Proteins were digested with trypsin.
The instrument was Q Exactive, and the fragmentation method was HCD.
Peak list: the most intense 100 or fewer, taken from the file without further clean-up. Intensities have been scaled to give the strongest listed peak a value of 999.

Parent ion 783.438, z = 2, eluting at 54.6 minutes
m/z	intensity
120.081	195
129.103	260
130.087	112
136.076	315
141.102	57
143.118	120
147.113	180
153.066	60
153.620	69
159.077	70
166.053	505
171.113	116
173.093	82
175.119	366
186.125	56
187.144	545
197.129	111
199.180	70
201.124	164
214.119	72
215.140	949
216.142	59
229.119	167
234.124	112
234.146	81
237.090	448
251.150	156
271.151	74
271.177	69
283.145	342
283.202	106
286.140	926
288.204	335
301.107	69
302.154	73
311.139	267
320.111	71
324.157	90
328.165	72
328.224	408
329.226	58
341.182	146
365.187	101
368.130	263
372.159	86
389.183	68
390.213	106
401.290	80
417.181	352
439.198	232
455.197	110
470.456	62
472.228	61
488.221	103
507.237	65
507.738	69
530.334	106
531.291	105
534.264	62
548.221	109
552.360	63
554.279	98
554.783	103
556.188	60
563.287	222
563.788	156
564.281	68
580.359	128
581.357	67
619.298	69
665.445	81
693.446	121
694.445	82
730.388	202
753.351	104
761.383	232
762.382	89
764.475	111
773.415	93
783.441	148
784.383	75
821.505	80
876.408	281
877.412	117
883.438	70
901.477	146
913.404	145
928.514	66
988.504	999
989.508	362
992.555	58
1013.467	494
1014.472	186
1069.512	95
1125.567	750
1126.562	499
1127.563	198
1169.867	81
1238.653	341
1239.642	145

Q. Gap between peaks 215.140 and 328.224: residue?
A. The peaks are 113.084 apart, matching leucine or isoleucine (L/I) with residue mass 113.084.

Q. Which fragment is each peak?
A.
175.119  y1+
288.204  y2+
401.290  y3+
530.334  y4+
773.415  y6+
901.477  y7+
988.504  y8+
1125.567  y9+
563.287  y9++
1238.653  y10+
215.140  b2+
328.224  b3+
271.177  y2-NH3+
554.279  y9-H2O++
197.129  b2-H2O+
187.144  a2+
783.441  precursor++
216.142  b2+ isotope
329.226  b3+ isotope
554.783  y9-H2O++ isotope
563.788  y9++ isotope
989.508  y8+ isotope
1126.562  y9+ isotope
1127.563  y9+ 2nd isotope

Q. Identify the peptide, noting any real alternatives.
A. TLIIHSQNEEIIR, probability 99%

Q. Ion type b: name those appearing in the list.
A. b2 and b3.

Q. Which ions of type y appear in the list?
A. y1, y2, y3, y4, y6, y7, y8, y9 and y10.

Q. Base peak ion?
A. m/z 988.504 is labelled y8+, which refers to the last 8 residues (SQNEEIIR), charge 1+.